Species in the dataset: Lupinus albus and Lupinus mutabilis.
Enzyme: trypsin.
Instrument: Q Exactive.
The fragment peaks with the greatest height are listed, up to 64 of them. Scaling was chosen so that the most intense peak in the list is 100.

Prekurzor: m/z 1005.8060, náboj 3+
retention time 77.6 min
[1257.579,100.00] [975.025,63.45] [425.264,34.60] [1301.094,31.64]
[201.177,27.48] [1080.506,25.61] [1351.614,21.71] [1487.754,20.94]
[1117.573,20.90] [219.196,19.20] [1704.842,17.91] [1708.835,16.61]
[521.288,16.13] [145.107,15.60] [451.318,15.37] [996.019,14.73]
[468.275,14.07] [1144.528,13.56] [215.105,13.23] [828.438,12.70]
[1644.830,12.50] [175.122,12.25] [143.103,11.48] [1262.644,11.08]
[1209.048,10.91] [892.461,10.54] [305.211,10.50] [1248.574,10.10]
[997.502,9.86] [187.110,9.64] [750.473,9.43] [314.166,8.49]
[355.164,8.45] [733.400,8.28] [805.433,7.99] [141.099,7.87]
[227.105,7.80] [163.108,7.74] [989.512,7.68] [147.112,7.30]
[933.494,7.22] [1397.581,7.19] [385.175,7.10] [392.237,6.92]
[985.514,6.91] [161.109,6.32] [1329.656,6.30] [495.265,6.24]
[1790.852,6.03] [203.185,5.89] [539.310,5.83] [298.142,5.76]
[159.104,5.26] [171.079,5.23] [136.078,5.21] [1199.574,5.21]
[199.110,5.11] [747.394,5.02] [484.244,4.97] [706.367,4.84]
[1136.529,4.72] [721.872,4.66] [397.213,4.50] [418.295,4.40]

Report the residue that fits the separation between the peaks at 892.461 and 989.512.
The two peaks differ by 97.051; this matches proline (P), residue mass 97.053.

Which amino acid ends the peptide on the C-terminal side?
It is arginine (R).

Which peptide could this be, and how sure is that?
VDVTSPEQC(mmts)PEEGRLPDAGPPSPADHLR
Probability correct: 99%

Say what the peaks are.
1257.579 -> y23++, 425.264 -> y3+, 1301.094 -> y24++, 1080.506 -> y20++, 1351.614 -> y25++, 1117.573 -> y11+, 1144.528 -> y21++, 215.105 -> b2+, 828.438 -> y16++, 175.122 -> y1+, 1209.048 -> y22++, 892.461 -> y8+, 1248.574 -> y23-H2O++, 997.502 -> y19-NH3++, 187.110 -> a2+, 314.166 -> b3+, 355.164 -> int. PEQ, 989.512 -> y9+, 1329.656 -> y13+, 495.265 -> y9++, 484.244 -> b5-H2O+, 721.872 -> y14++, 397.213 -> b4-H2O+

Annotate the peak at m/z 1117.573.
Identity of m/z 1117.573: y11+ - the last 11 residues (AGPPSPADHLR), charge 1+.

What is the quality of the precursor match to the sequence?
Referenced to the computed m/z of 1005.8027, the error is +3.3 ppm.

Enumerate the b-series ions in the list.
b2 and b3.